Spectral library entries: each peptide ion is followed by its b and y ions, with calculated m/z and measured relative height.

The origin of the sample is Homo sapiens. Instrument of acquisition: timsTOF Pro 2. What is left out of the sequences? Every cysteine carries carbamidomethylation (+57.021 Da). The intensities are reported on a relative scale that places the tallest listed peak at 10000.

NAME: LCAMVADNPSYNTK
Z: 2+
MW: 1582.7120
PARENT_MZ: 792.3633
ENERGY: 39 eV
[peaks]
274.122 ... 4368 b2
345.159 ... 10000 b3
362.203 ... 4890 y3
476.200 ... 3494 b4
525.267 ... 6812 y4
575.268 ... 4453 b5
646.305 ... 2184 b6
709.352 ... 4324 y6
823.394 ... 4673 y7
875.375 ... 3145 b8
938.421 ... 5591 y8
1009.458 ... 4805 y9
1108.527 ... 7334 y10
1239.567 ... 3318 y11
1310.604 ... 3887 y12
1437.614 ... 2969 b13
$$$$

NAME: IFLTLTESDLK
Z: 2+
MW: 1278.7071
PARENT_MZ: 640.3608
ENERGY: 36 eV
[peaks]
374.244 ... 8096 b3
462.256 ... 4014 y4
591.298 ... 4695 y5
692.346 ... 2722 y6
805.430 ... 2245 y7
906.478 ... 10000 y8
1019.562 ... 7549 y9
1166.630 ... 3538 y10
$$$$

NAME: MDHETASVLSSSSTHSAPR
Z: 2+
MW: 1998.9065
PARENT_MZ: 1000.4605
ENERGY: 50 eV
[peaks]
430.241 ... 3464 y4
513.176 ... 4504 b4
567.300 ... 10000 y5
614.224 ... 1732 b5
685.261 ... 3613 b6
755.379 ... 4407 y7
772.293 ... 3516 b7
871.361 ... 5049 b8
929.444 ... 6831 y9
984.445 ... 4009 b9
1016.476 ... 4355 y10
1129.560 ... 4258 y11
1487.745 ... 3318 y15
$$$$

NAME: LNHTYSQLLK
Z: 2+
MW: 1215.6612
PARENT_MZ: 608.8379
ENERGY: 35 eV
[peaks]
365.193 ... 10000 b3
466.241 ... 8545 b4
501.340 ... 5635 y4
588.372 ... 7939 y5
629.304 ... 4666 b5
716.336 ... 7090 b6
751.435 ... 6304 y6
844.395 ... 4363 b7
852.483 ... 4424 y7
989.541 ... 7637 y8
$$$$

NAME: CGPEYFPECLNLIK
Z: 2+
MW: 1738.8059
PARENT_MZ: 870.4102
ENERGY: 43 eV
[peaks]
444.155 ... 4167 b4
487.324 ... 4333 y4
600.408 ... 6084 y5
607.218 ... 7002 b5
754.286 ... 10000 b6
851.339 ... 4084 b7
986.534 ... 10000 y8
1133.602 ... 2917 y9
1140.412 ... 7666 b9
1296.666 ... 7417 y10
$$$$

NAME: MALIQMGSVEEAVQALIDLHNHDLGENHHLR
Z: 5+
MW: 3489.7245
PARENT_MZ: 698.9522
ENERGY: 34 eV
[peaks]
203.085 ... 1087 b2
281.664 ... 820 y4 2+
288.203 ... 581 y2
316.169 ... 3433 b3
338.686 ... 2212 y5 2+
403.207 ... 1573 y6 2+
425.262 ... 1982 y3
429.253 ... 2698 b4
431.718 ... 1849 y7 2+
488.260 ... 1964 y8 2+
545.773 ... 1421 y9 2+
557.312 ... 3604 b5
562.321 ... 972 y4
614.302 ... 2192 y10 2+
671.324 ... 572 y11 2+
676.364 ... 1115 y5
688.352 ... 1925 b6
739.853 ... 4329 y12 2+
745.374 ... 1516 b7
796.395 ... 2260 y13 2+
805.406 ... 1439 y6
832.406 ... 3450 b8
853.909 ... 7407 y14 2+
862.428 ... 3259 y7
910.451 ... 6455 y15 2+
931.474 ... 1429 b9
966.993 ... 7485 y16 2+
975.512 ... 3613 y8
1002.512 ... 10000 y17 2+
1060.517 ... 1220 b10
1066.541 ... 2842 y18 2+
1090.539 ... 1201 y9
1116.075 ... 1324 y19 2+
1151.594 ... 1344 y20 2+
1189.559 ... 2888 b11
1216.115 ... 591 y21 2+
1227.598 ... 581 y10
1258.617 ... 581 b23 2+
1260.596 ... 782 b12
1280.636 ... 391 y22 2+
1330.170 ... 896 y23 2+
1341.641 ... 477 y11
1343.670 ... 467 b25 2+
1359.665 ... 334 b13
1402.197 ... 1182 y25 2+
1478.700 ... 553 y12
$$$$

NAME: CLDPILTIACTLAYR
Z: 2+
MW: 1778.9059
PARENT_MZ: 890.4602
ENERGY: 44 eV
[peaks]
389.149 ... 5576 b3
599.286 ... 5752 b5
712.370 ... 974 b6
783.382 ... 8232 y6
813.417 ... 6284 b7
854.419 ... 9028 y7
967.503 ... 9648 y8
1068.551 ... 10000 y9
1181.635 ... 5044 y10
1294.719 ... 7524 y11
1391.771 ... 4778 y12
$$$$

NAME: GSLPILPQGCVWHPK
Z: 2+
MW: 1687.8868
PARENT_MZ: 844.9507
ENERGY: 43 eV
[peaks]
244.166 ... 7729 y2
355.198 ... 9497 b4
381.224 ... 7480 y3
468.282 ... 10000 b5
567.304 ... 3865 y4
581.366 ... 5967 b6
806.477 ... 4790 b8
883.424 ... 6133 y7
1011.483 ... 7227 y8
1108.536 ... 4622 y9
1122.598 ... 3950 b11
1221.620 ... 2773 y10
1334.704 ... 1681 y11
1431.757 ... 3530 y12
$$$$

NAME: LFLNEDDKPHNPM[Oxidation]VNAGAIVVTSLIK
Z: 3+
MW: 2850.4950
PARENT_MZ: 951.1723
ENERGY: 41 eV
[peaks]
460.313 ... 8140 y4
561.361 ... 5449 y5
617.329 ... 4551 b5
660.429 ... 6138 y6
662.320 ... 5103 b11 2+
764.942 ... 8965 y15 2+
833.898 ... 6001 b14 2+
847.383 ... 10000 b7
890.920 ... 6001 b15 2+
939.019 ... 5933 y18 2+
954.949 ... 4414 b17 2+
990.468 ... 4966 b18 2+
1003.067 ... 5654 y19 2+
1071.677 ... 7241 y11
1185.720 ... 6826 y12
1240.118 ... 4275 b23 2+
1323.633 ... 6621 b11
$$$$

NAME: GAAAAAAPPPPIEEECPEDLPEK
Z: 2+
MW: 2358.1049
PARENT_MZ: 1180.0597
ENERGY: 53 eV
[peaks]
413.214 ... 5874 b6
484.251 ... 10000 b7
486.292 ... 6748 y4
581.304 ... 6587 b8
678.357 ... 6191 b9
$$$$

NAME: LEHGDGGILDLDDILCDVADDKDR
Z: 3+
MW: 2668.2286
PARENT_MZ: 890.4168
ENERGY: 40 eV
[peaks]
380.193 ... 5332 b3
409.704 ... 10000 y7 2+
418.241 ... 5273 y3
467.217 ... 7310 y8 2+
533.268 ... 1318 y4
547.233 ... 6484 y9 2+
552.241 ... 4504 b5
603.775 ... 6484 y10 2+
648.295 ... 5000 y5
660.317 ... 3625 y11 2+
666.284 ... 6870 b7
675.812 ... 7417 b13 2+
719.332 ... 6870 y6
732.354 ... 5054 b14 2+
775.344 ... 4451 y13 2+
779.368 ... 5332 b8
818.400 ... 1758 y7
892.452 ... 7583 b9
933.427 ... 5332 y8
1007.479 ... 4890 b10
1093.458 ... 4175 y9
1120.563 ... 4285 b11
1145.529 ... 6924 y21 2+
1206.542 ... 1923 y10
1235.590 ... 3022 b12
1350.617 ... 4504 b13
1463.701 ... 2856 b14
$$$$

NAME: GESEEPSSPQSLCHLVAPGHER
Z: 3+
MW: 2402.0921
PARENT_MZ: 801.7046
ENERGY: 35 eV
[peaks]
274.103 ... 4299 b3
403.146 ... 2485 b4
532.189 ... 1696 b5
595.295 ... 3508 y5
629.241 ... 2603 b6
644.833 ... 2925 y11 2+
666.332 ... 1492 y6
688.349 ... 3303 y12 2+
765.400 ... 3450 y7
800.904 ... 3889 y14 2+
803.305 ... 5293 b8
844.420 ... 3743 y15 2+
869.391 ... 3772 b16 2+
878.484 ... 1901 y8
887.936 ... 5088 y16 2+
936.463 ... 10000 y17 2+
1000.984 ... 4153 y18 2+
1015.543 ... 2427 y9
1065.505 ... 2690 y19 2+
1109.021 ... 3508 y20 2+
1175.574 ... 1959 y10
1525.622 ... 1725 b14
$$$$